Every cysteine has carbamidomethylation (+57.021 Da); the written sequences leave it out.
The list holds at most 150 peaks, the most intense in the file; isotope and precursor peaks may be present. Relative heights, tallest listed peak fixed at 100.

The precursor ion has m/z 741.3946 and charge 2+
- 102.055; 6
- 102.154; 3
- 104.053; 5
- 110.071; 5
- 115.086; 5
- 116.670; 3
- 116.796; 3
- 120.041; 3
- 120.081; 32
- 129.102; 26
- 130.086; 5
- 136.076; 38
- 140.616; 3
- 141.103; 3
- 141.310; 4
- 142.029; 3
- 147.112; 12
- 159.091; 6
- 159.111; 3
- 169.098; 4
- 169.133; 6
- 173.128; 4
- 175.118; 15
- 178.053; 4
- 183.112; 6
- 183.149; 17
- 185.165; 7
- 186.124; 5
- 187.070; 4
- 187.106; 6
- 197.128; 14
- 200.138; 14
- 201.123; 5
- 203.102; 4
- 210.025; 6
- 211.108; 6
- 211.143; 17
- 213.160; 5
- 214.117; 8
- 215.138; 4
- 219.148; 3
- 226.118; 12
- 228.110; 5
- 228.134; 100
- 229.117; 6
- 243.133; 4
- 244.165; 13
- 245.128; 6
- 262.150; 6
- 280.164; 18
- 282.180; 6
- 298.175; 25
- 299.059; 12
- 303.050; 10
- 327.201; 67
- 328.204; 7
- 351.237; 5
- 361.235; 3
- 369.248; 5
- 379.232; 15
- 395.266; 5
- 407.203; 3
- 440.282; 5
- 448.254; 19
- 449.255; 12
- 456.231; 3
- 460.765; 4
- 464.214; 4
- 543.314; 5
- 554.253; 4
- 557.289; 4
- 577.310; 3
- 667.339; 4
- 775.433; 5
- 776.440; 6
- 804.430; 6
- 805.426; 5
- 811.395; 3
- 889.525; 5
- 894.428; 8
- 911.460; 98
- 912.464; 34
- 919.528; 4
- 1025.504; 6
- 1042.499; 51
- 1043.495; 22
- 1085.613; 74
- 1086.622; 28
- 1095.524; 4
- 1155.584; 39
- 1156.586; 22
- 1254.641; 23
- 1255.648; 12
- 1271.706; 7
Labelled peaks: 175.12 y1 +R, 262.15 y2 +S, 554.25 y4 +YE, 667.34 y5 +L, 911.46 y7 +PF, 456.23 y7^2, 1042.50 y8 +M, 1155.58 y9 +I, 1254.64 y10 +V, 228.13 b2 +IN, 327.20 b3 +V, 440.28 b4 +I, 894.43 y7-NH3, 211.11 b2-NH3, 200.14 a2, 185.17 int VI-CO, 186.12 int NV-CO, 213.16 int VI, 214.12 int NV, 245.13 int PF, 102.06 imm E, 104.05 imm M, 120.08 imm F, 136.08 imm Y, 328.20 b3+i, 912.46 y7+i, 1043.50 y8+i, 1156.59 y9+i, 1255.65 y10+i
Ranked matches:
* INVIMPFLYESR [secure]
PTMs: none; Formula: C69H108N16O18S; Precursor error: -0.1 ppm; Bond coverage: 8 of 11; Observed mass: 1480.775 Da

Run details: Digestion enzyme: trypsin. Mass spectrometer: Q Exactive HF.